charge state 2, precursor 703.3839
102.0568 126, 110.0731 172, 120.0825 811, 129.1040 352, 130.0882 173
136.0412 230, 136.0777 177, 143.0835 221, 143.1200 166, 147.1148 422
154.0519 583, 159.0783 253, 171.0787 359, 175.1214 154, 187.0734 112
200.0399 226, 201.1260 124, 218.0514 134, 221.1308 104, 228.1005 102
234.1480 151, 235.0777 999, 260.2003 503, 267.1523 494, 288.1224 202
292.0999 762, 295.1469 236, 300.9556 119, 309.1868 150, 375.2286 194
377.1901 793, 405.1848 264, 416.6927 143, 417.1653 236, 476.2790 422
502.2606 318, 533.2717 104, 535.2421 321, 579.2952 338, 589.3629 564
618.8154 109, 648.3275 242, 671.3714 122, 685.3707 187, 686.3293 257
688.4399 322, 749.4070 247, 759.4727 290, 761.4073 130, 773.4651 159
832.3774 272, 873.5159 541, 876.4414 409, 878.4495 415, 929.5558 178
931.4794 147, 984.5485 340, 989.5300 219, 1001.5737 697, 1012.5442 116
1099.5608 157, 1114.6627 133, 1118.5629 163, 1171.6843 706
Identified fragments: 147.1148 (y1 +K) | 260.2003 (y2 +L) | 375.2286 (y3 +D) | 476.2790 (y4 +T) | 589.3629 (y5 +L) | 688.4399 (y6 +V) | 759.4727 (y7 +A) | 873.5159 (y8 +N) | 1001.5737 (y9 +Q) | 1114.6627 (y10 +I) | 1171.6843 (y11 +G) | 235.0777 (b2 +SM(ox)) | 292.0999 (b3 +G) | 405.1848 (b4 +I) | 129.1040 (y1-H2O) | 130.0882 (y1-NH3) | 984.5485 (y9-NH3) | 171.0787 (b2-CH4SO) | 228.1005 (b3-CH4SO) | 377.1901 (a4)
Candidate: SM(ox)GIQNAVLTDLK
How sure: very strong
Modifications: oxidation on M2 | Elemental formula: C59H104N16O21S | Precursor error: +17.8 ppm | Order taken from the database: S1-M2

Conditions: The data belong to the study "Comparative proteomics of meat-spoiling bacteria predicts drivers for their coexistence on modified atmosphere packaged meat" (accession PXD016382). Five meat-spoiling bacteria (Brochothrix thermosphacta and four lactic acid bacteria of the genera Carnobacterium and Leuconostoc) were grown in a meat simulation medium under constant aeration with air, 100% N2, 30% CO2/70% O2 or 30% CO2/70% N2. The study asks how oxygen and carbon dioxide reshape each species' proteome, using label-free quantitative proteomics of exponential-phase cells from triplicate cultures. Sample details: material: bacterial cells; medium: meat simulation medium; time: exponential growth phase. The enzyme used for digestion was trypsin. Run on Q Exactive HF-X, fragmented with HCD.